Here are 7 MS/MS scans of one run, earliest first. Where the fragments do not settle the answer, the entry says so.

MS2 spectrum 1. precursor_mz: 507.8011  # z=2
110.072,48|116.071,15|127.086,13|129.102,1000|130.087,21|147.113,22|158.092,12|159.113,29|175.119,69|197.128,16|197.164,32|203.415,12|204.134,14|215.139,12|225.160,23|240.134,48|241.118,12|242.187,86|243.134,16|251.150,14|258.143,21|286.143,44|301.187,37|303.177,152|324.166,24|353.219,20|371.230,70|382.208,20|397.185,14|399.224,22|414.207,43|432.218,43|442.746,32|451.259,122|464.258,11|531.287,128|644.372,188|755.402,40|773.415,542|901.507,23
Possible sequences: {"IKEIVEQR": "99%"}
Fragment annotation: 773.415 is y6 | 644.372 is y5 | 303.177 is y2 | 531.287 is y4 | 451.259 is y7^2 | 242.187 is b2 | 371.230 is b3 | 175.119 is y1 | 240.134 is int KE-18 | 432.218 is y3 | 414.207 is y3-18 | 755.402 is y6-18 | 442.746 is y7-17^2 | 225.160 is b2-17 | 901.507 is y7 | 258.143 is int KE | 353.219 is b3-18 | 243.134 is int EI | 215.139 is int EI-28 | 158.092 is y1-17

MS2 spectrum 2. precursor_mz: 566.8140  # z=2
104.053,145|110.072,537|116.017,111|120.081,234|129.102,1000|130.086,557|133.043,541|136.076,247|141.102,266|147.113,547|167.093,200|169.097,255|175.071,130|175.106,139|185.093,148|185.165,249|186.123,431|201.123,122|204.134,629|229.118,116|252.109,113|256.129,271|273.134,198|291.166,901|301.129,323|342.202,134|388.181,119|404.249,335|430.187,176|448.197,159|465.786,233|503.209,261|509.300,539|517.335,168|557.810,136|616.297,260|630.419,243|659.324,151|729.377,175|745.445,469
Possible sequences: {"DSK[+57.0215]DLLLSGK": "75%", "none of these": "25%"}
Fragment annotation: 129.102 is y1-18 | 291.166 is y3 | 204.134 is y2 | 130.086 is y1-17 | 147.113 is y1 | 509.300 is y9^2 | 745.445 is y7 | 186.123 is y2-18 | 404.249 is y4 | 503.209 is b4 | 616.297 is b5 | 630.419 is y6 | 465.786 is y8^2 | 729.377 is b6 | 517.335 is y5 | 557.810 is p-18^2 | 342.202 is int DLL | 175.071 is a2 | 201.123 is int LS | 388.181 is b3 | 229.118 is int DL

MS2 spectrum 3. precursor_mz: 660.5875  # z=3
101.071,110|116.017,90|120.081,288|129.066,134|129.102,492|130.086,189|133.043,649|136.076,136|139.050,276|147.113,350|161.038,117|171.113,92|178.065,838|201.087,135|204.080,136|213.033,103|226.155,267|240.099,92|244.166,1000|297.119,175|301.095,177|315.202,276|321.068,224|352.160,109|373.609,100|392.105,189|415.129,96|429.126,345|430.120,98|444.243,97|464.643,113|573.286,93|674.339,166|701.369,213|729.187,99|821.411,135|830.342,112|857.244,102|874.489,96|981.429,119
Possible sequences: {"C[+57.0215]C[+57.0215]AAEDQAAC[+57.0215]FTEEAPK plus a sodium ion in place of a proton (+21.982 Da), site not determined": "90%"}
Fragment annotation: 244.166 is y2 | 133.043 is a1 | 129.102 is y1-18 | 147.113 is y1 | 120.081 is imm(F) | 315.202 is y3 | 226.155 is y2-18 | 321.068 is b2 | 130.086 is y1-17 | 392.105 is b3 | 674.339 is y6 | 821.411 is y7 | 201.087 is int AE | 981.429 is y8 | 830.342 is y15^2 | 101.071 is imm(Q) | 857.244 is b7 | 729.187 is b6 | 444.243 is y4 | 573.286 is y5

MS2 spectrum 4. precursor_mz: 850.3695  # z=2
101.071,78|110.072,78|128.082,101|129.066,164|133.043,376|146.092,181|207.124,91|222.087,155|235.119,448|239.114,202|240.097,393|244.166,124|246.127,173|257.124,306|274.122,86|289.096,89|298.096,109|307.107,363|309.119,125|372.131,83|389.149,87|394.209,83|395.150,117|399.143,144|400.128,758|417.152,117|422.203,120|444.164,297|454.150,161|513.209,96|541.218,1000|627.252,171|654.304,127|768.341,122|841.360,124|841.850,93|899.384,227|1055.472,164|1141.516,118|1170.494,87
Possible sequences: {"QQC[+57.0215]IN[+0.9840]GVMNLPHC[+57.0215]Q": "99%"}
Fragment annotation: 541.218 is y4 | 400.128 is b3-17 | 235.119 is int PH | 240.097 is b2-17 | 133.043 is imm(C(cam)) | 307.107 is y2 | 257.124 is b2 | 444.164 is y3 | 899.384 is y7 | 239.114 is b2-18 | 246.127 is int C[+57.0215]I-28 | 627.252 is b5-18 | 1055.472 is y9 | 129.066 is y1-18 | 399.143 is b3-18 | 654.304 is y5 | 841.360 is p-18^2 | 768.341 is y6 | 1141.516 is b10-18 | 395.150 is int PHC[+57.0215] | 417.152 is b3 | 298.096 is int HC[+57.0215] | 513.209 is b4-17 | 841.850 is p-17^2 | 207.124 is int PH-28 | 289.096 is y2-18 | 1170.494 is y10 | 389.149 is int C[+57.0215]IN[+0.9840] | 274.122 is int C[+57.0215]I | 101.071 is a1 | 110.072 is imm(H)

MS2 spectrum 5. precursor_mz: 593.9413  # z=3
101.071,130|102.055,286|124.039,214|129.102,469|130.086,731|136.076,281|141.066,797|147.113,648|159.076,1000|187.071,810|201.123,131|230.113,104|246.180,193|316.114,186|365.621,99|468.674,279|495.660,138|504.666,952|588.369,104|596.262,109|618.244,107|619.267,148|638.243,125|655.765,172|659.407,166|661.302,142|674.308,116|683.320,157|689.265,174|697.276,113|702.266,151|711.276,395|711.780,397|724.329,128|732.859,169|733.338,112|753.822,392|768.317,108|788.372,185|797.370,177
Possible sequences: {"GEEVYNYDIATQLVK with a calcium ion in place of two protons (+37.947 Da) (unlocalised)": "90%"}
Fragment annotation: 159.076 is a2 | 187.071 is b2 | 130.086 is y1-17 | 147.113 is y1 | 129.102 is y1-18 | 102.055 is imm(E) | 136.076 is imm(Y) | 246.180 is y2 | 316.114 is b3 | 788.372 is y13-18^2 | 797.370 is y13^2 | 732.859 is y12^2 | 659.407 is y6 | 683.320 is y11^2 | 101.071 is imm(Q) | 230.113 is int TQ | 588.369 is y5

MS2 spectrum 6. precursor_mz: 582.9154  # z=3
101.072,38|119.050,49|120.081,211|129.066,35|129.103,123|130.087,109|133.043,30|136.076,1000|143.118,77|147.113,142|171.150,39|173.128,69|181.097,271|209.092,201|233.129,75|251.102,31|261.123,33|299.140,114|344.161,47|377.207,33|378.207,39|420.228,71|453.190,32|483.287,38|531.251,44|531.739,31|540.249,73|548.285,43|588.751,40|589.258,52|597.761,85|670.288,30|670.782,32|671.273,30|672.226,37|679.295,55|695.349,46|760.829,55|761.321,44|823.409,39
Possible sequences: {"EPYYDYAGAFQC[+57.0215]LK with a sodium ion in place of a proton (+21.982 Da) (unlocalised)": "90%"}
Fragment annotation: 136.076 is imm(Y) | 120.081 is imm(F) | 209.092 is b2-18 | 147.113 is y1 | 129.103 is y1-18 | 130.087 is y1-17 | 597.761 is y10^2 | 233.129 is int PY-28 | 420.228 is y3 | 679.295 is y11^2 | 760.829 is y12^2 | 589.258 is y10-17^2 | 695.349 is y5 | 531.251 is y4-17 | 548.285 is y4 | 588.751 is y10-18^2 | 823.409 is y7 | 101.072 is imm(Q) | 672.226 is b5-18 | 129.066 is int AG | 261.123 is int PY | 670.782 is y11-17^2 | 133.043 is imm(C(cam)) | 670.288 is y11-18^2

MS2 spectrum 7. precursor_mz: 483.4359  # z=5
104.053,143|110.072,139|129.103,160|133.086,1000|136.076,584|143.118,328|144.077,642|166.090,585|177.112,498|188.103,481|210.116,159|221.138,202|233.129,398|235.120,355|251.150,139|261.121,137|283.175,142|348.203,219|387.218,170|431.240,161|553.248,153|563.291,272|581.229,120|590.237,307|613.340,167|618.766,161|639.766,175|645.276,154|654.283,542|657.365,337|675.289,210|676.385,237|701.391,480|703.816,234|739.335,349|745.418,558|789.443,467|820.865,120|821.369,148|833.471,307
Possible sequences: {"LPHLTNPYAVAMTSYALANAEK plus a calcium ion in place of two protons (+37.947 Da), site not determined": "40%", "none of these": "60%"}
Fragment annotation: 136.076 is imm(Y) | 654.283 is y12^2 | 739.335 is y14^2 | 563.291 is int PHLTN | 676.385 is b6 | 703.816 is y13^2 | 348.203 is b3 | 387.218 is b7^2 | 618.766 is y11^2 | 129.103 is y1-18 | 645.276 is y12-18^2 | 553.248 is y10^2 | 821.369 is y15^2 isotope | 104.053 is imm(M) | 110.072 is imm(H) | 820.865 is y15^2

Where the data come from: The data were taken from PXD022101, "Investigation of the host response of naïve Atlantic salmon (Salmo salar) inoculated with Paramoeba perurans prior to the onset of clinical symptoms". The sample comes from Salmo salar. Sample conditions: material: blood serum. Enzyme used for proteolysis: trypsin. Spectra from Q Exactive, fragmentation method HCD.